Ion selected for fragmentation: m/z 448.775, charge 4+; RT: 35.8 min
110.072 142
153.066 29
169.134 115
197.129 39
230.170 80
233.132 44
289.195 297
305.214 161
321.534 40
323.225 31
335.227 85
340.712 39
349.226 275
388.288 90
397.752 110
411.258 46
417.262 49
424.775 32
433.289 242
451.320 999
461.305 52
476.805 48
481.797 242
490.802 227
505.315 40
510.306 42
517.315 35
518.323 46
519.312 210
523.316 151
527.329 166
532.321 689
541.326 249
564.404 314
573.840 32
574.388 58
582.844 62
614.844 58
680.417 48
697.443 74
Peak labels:
451.320 y(1) +K(tmtpro)
564.404 y(2) +I
697.443 b(3) +(tmtpro)-RVH
349.226 b(3)^2+
397.752 b(4)^2+ +P
490.802 b(6)^2+ +VS
541.326 b(7)^2+ +T
614.844 b(8)^2+ +M(ox)
680.417 b(3)-NH3
340.712 b(3)-NH3^2+
481.797 b(6)-H2O^2+
532.321 b(7)-H2O^2+
169.134 internal PV-CO
197.129 internal PV
110.072 H immonium
305.214 tag ion
Likeliest peptide: (tmtpro)-RVHPVSTM(ox)IK(tmtpro) - secure, 99%
PTMs: a TMTpro tag on the N-terminus, oxidation on M8 and a TMTpro tag on K10; Elemental formula: C67[13C]14H140N18[15N]4O20S; Bond coverage: 6 of 9; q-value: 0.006; Protein: L-lactate dehydrogenase A chain (LDHA, P00338); Protein positions: 269-278; Residues whose order the peaks leave open: R1-H3, V5-S6

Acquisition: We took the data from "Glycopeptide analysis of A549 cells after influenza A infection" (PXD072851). Conditions of this sample: organism: Homo sapiens; influenza A virus; strain: A549; material: cells; fraction: F14. Digestion: trypsin. Fragmentation mode: HCD.